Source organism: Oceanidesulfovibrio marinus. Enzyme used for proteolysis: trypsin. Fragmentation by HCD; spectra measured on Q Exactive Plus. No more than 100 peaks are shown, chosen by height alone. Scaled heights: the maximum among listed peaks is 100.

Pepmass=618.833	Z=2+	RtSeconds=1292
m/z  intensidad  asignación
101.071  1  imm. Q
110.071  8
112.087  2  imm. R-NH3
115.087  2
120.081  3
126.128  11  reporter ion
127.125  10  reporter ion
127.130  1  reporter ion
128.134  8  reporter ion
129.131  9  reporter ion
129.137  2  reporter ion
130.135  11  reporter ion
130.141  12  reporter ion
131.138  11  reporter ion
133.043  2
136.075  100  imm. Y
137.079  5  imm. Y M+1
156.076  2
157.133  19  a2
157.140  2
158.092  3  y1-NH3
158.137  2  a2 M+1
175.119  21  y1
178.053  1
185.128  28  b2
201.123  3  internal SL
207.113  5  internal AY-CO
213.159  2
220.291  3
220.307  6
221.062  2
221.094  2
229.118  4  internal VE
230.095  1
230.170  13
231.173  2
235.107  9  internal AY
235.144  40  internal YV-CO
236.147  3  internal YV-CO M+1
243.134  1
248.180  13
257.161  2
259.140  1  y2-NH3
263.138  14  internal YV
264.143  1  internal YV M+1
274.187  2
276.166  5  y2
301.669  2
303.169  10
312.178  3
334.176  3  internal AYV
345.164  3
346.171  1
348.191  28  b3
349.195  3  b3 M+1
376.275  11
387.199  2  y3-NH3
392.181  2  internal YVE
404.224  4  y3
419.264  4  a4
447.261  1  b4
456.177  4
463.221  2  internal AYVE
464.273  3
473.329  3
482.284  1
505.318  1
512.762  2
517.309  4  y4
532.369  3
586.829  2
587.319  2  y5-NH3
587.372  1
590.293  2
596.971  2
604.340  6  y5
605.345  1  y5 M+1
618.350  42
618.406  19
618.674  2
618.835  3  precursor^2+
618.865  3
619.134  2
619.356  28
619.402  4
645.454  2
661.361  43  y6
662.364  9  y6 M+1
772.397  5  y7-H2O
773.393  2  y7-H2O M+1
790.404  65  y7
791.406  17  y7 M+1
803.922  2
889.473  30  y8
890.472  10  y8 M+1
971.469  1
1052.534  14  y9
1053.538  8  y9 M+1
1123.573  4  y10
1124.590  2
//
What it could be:
#1 LAYVEGSLQTR: 99%
Modifications: none
Theoretical neutral mass: 1235.6510 Da
Matched intensity: 73%
Cleavages seen: 10 of 10
Order not shown by the fragments: none